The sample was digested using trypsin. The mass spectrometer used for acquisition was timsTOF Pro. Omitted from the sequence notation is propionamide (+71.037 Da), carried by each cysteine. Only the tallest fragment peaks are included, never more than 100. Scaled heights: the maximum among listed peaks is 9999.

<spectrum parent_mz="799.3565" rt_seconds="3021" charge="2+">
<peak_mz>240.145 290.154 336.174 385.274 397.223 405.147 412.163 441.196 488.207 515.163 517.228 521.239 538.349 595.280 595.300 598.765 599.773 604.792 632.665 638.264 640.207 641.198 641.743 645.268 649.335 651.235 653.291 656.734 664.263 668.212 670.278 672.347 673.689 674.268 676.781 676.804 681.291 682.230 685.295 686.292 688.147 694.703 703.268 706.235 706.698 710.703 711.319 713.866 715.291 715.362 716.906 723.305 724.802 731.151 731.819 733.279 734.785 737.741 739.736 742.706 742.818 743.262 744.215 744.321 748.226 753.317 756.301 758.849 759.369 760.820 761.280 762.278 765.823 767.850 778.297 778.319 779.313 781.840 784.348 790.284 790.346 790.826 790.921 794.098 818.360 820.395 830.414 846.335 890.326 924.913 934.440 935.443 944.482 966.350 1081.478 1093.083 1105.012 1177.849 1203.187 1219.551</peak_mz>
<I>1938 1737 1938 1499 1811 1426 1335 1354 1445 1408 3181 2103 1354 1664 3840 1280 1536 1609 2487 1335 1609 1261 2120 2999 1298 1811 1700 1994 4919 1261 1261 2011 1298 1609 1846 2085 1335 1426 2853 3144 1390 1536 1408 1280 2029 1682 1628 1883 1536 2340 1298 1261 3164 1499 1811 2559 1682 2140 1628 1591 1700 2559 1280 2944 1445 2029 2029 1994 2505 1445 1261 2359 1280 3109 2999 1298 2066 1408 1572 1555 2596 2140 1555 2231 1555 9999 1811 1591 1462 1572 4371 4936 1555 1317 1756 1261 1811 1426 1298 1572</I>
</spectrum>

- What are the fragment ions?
  y4: 595.280
y6 +PQ: 820.395
y7 +N: 934.440
y8 +M[+15.9949]: 1081.478
y11++ +SSN: 685.295
y12++ +D: 742.818
b5: 517.228
b6 +M[+15.9949]: 664.263
b7 +N: 778.297
y11-NH3++: 676.781
b7-NH3: 761.280
prec-H2O++: 790.346
prec-NH3++: 790.826
y7 isotope: 935.443

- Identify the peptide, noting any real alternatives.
  IDSSNM[+15.9949]NPQDFWK
Match confidence: firm, 98%

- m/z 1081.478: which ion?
  The annotation at m/z 1081.478 is y8, which stands for the last 8 residues (MNPQDFWK), charge 1+.